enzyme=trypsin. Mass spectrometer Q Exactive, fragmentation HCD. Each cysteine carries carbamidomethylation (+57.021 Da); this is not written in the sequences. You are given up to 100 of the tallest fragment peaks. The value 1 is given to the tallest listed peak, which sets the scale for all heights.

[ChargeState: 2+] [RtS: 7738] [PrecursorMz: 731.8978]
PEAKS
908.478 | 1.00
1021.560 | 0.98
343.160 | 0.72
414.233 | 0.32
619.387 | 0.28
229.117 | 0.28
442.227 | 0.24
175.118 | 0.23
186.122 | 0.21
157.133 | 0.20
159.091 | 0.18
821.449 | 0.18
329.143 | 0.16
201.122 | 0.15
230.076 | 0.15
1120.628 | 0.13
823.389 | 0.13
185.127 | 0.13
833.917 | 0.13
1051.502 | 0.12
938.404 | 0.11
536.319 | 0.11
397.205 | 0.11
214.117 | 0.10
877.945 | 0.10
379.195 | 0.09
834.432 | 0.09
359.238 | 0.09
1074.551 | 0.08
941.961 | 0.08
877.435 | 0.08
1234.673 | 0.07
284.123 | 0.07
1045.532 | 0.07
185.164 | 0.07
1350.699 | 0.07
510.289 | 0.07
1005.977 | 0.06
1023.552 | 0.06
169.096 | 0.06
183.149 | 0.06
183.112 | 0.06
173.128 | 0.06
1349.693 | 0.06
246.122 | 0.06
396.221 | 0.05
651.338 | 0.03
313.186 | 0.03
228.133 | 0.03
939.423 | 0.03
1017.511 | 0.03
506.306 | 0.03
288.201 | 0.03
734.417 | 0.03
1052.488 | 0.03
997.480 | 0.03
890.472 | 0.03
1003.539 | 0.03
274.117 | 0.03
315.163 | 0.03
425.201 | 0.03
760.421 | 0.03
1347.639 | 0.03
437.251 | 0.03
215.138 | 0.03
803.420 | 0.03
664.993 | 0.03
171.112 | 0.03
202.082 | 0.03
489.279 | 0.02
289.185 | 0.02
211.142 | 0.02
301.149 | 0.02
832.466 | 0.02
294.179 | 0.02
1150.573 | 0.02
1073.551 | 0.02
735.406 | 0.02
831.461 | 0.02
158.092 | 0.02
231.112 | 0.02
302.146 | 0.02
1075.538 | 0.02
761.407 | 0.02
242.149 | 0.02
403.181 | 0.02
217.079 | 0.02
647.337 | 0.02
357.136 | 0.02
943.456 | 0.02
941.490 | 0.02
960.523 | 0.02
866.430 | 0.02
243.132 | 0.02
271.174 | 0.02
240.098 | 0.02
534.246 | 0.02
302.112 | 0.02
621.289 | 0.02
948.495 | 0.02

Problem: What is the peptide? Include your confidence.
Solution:
1) LDNVIFRLGM(+15.99)APT, probability 90%

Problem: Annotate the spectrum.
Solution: 908.48 y8; 1021.56 y9; 343.16 b3; 229.12 b2; 442.23 b4; 201.12 a2; 1120.63 y10; 1234.67 y11; 1350.70 y12 iso1; 1349.69 y12; 890.47 y8-H2O; 1003.54 y9-H2O; 315.16 a3; 425.20 b4-NH3; 761.41 y7

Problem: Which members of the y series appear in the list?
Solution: y7, y8, y9, y10, y11 and y12.

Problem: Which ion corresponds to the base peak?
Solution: The signal at m/z 908.478 corresponds to y8, namely the last 8 residues (FRLGMAPT), charge 1+.

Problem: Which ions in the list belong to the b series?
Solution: b2, b3 and b4.